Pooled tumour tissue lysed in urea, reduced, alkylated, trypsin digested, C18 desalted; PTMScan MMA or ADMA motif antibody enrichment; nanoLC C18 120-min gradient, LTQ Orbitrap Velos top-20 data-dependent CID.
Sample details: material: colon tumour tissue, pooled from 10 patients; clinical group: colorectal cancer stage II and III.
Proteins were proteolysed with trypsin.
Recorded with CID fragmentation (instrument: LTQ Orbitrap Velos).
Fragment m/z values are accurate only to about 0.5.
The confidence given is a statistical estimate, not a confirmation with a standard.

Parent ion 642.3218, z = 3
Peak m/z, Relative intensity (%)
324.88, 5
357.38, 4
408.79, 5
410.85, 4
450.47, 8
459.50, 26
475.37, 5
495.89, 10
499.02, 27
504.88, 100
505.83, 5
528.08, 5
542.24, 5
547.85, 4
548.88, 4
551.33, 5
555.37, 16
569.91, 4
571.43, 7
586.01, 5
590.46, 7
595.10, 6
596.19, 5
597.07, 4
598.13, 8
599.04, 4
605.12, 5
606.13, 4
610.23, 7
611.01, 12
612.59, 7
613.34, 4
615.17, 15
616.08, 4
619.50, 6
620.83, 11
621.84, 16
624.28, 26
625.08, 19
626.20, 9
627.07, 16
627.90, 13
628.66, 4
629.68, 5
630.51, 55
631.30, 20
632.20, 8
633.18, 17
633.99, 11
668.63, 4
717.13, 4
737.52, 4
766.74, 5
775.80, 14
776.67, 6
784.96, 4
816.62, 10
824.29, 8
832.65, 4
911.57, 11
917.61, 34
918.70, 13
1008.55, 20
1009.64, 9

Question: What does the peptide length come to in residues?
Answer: Number of residues: 18.

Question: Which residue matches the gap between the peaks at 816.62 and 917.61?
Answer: The spacing of 100.99 matches threonine (T), whose residue mass is 101.05.

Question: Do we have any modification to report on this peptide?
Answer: Yes, it carries oxidation on M13.

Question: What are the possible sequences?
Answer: {"LSRPPPPATPSSM[Oxidation]DVNSR": 0.99}

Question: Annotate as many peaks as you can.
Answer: 357.38 is b3, 450.47 is b9-18^2, 459.50 is b9^2, 475.37 is y4, 495.89 is y9-18^2, 499.02 is b10-18^2, 504.88 is y9^2, 555.37 is y10^2, 590.46 is y5, 595.10 is b12^2, 630.51 is b6-18 or y12-18^2, 668.63 is b13^2, 737.52 is y6, 775.80 is b15^2, 784.96 is y15^2, 816.62 is b8, 824.29 is y7 or b16-17^2, 832.65 is b16^2, 911.57 is y8, 917.61 is b9, 918.70 is b9 isotope, 1008.55 is y9, 1009.64 is y9 isotope

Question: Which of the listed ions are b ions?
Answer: b3, b8, b9, b12, b13, b15 and b16.